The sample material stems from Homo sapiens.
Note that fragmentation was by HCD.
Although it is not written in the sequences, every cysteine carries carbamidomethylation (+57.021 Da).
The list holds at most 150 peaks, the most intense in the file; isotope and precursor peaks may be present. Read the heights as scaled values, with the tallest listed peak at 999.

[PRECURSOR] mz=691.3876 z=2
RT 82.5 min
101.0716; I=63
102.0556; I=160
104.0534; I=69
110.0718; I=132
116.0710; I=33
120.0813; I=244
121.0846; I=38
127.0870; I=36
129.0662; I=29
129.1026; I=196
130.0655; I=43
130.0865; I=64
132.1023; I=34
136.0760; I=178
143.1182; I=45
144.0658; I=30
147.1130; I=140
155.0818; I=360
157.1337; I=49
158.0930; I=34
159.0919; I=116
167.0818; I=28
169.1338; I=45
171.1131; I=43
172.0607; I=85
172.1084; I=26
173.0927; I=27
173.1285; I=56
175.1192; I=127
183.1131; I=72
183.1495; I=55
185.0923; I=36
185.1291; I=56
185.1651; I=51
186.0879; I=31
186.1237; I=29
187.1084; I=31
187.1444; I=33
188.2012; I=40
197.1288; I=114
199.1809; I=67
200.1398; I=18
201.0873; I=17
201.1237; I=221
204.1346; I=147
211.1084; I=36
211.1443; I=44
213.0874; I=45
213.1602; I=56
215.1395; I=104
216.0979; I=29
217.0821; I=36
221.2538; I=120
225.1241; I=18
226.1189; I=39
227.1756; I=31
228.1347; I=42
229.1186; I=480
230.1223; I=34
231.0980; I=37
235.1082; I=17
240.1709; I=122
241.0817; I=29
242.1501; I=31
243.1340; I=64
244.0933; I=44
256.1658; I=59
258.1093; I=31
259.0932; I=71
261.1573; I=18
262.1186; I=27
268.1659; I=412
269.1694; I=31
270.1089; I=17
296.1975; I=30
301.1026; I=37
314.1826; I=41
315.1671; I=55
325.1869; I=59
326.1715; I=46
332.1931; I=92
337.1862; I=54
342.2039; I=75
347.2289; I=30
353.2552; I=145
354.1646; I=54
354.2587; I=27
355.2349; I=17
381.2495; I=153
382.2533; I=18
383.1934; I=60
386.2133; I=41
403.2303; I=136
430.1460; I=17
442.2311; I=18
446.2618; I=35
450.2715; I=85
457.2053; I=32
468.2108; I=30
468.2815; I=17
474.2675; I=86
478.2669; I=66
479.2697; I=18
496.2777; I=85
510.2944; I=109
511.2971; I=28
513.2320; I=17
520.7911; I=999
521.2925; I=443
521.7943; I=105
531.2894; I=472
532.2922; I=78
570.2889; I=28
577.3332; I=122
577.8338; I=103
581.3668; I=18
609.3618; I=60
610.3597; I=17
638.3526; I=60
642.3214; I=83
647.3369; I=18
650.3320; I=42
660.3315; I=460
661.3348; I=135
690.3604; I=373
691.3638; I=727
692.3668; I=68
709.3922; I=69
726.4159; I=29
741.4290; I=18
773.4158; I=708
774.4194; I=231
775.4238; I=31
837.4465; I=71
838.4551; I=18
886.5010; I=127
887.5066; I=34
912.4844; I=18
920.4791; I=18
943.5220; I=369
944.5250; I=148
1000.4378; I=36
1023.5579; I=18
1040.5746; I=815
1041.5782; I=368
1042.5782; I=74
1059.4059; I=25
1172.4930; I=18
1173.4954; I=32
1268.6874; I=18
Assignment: LDLPGIIEGAAQGK (0.99)
Modifications: none
Mass error: -0.5 ppm
Share of listed intensity explained: 67%
Cleavages seen: 13 of 13
Protein: Developmentally-regulated GTP-binding protein 2 (DRG2, P55039)
Protein positions: 114-127
Organism: Homo sapiens
Residues whose order the peaks leave open: none
Ions assigned:
ion	m/z
Imm-Q	101.0716
Imm-E	102.0556
PG-CO internal	127.0870
GA internal	129.0662
y1-H2O	129.1026
y1-NH3	130.0865
GI-CO internal	143.1182
y1	147.1130
PG internal	155.0818
QG-CO internal	158.0930
GI internal	171.1131
LP-CO internal	183.1495
QG internal	186.0879
y2-H2O	186.1237
y2-NH3	187.1084
II-CO internal	199.1809
a2	201.1237
y2	204.1346
b2-H2O	211.1084
LP internal	211.1443
IE-CO internal	215.1395
IE-H2O internal	225.1241
II internal	227.1756
b2	229.1186
b2 isotope	230.1223
IE internal	243.1340
EGA internal	258.1093
LPG internal	268.1659
LPG internal isotope	269.1694
y3-H2O	314.1826
y3-NH3	315.1671
DLP internal	326.1715
y3	332.1931
b3	342.2039
LPGI internal	381.2495
LPGI internal isotope	382.2533
DLPG internal	383.1934
y4	403.2303
a5	468.2815
y5	474.2675
b5-H2O	478.2669
b5-H2O isotope	479.2697
b5	496.2777
PGIIE internal	510.2944
PGIIE internal isotope	511.2971
y11 2+	520.7911
y11 2+ isotope	521.2925
y11 2+ 2nd isotope	521.7943
y6	531.2894
y6 isotope	532.2922
y12 2+	577.3332
y12 2+ isotope	577.8338
a6	581.3668
b6	609.3618
b6 isotope	610.3597
y7-H2O	642.3214
y7	660.3315
y7 isotope	661.3348
y8	773.4158
y8 isotope	774.4194
y8 2nd isotope	775.4238
y9	886.5010
y9 isotope	887.5066
y10	943.5220
y10 isotope	944.5250
y11-NH3	1023.5579
y11	1040.5746
y11 isotope	1041.5782
y11 2nd isotope	1042.5782
y13	1268.6874